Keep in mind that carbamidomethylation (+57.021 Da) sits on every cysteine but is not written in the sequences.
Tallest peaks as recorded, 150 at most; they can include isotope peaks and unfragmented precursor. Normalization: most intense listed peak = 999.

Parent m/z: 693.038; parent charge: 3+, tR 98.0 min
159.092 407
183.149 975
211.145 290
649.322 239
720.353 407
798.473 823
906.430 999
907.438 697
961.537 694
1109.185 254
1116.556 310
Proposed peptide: DGVKLSVVYPIWADSATQK
Confidence: 0.90
Modifications: none | Calculated mass: 2076.0892 Da | Matched intensity: 91% | Neutral mass: 2076.092 Da | Order not fixed by the main ion series: D1-V8, P10-I11, D14-K19
Matched peaks: 159.092 is W immonium | 183.149 is int PI-CO | 211.145 is int PI | 649.322 is y6 | 720.353 is y7 | 798.473 is b8 | 906.430 is y8 | 907.438 is y8 isotope | 961.537 is b9

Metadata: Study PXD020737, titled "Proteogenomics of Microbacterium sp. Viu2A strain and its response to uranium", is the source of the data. Sample organism: Microbacterium sp. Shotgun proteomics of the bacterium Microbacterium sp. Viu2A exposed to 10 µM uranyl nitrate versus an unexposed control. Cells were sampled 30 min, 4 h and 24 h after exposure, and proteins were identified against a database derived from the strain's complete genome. Protein digestion was performed with trypsin. MS used: Q Exactive HF.